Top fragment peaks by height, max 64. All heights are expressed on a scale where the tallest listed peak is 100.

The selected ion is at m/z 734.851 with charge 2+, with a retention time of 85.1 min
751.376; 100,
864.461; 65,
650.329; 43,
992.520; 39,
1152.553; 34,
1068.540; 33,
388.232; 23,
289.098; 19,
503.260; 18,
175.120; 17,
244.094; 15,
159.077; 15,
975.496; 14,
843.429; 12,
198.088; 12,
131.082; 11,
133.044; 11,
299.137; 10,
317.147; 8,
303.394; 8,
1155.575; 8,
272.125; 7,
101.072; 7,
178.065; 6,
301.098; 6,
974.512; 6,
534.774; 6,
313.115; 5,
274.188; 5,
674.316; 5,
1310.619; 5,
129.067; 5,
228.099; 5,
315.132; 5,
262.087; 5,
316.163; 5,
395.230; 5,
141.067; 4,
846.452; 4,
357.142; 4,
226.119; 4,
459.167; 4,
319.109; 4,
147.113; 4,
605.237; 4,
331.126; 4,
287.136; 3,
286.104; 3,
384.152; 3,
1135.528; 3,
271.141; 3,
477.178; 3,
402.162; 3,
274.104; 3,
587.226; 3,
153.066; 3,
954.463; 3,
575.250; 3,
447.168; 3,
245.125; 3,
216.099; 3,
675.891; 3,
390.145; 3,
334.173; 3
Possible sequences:
  ASGTC[+57.0215]QLTFDNVR (firm, 99%)
Modifications: carbamidomethylation on C5; Chemical formula: C60H97N19O22S; Bonds covered: 11 of 12; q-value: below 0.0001
Matched peaks: 101.072 (immonium Q) | 131.082 (a2) | 133.044 (immonium C(cam)) | 141.067 (b2-H2O) | 159.077 (b2) | 175.120 (y1) | 198.088 (b3-H2O) | 216.099 (b3) | 262.087 (int TC[+57.0215]) | 274.188 (y2) | 289.098 (int C[+57.0215]Q) | 299.137 (b4-H2O) | 301.098 (int GTC[+57.0215]-H2O) | 317.147 (b4) | 319.109 (int GTC[+57.0215]) | 388.232 (y3) | 390.145 (int TC[+57.0215]Q) | 447.168 (int GTC[+57.0215]Q) | 459.167 (b5-H2O) | 477.178 (b5) | 503.260 (y4) | 587.226 (b6-H2O) | 605.237 (b6) | 650.329 (y5) | 751.376 (y6) | 846.452 (y7-H2O) | 864.461 (y7) | 974.512 (y8-H2O) | 975.496 (y8-NH3) | 992.520 (y8) | 1135.528 (y9-NH3) | 1152.553 (y9) | 1310.619 (y11)

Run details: The sample was prepared from Drosophila melanogaster. Enzyme used for proteolysis: trypsin. For these spectra the fragmentation method was HCD.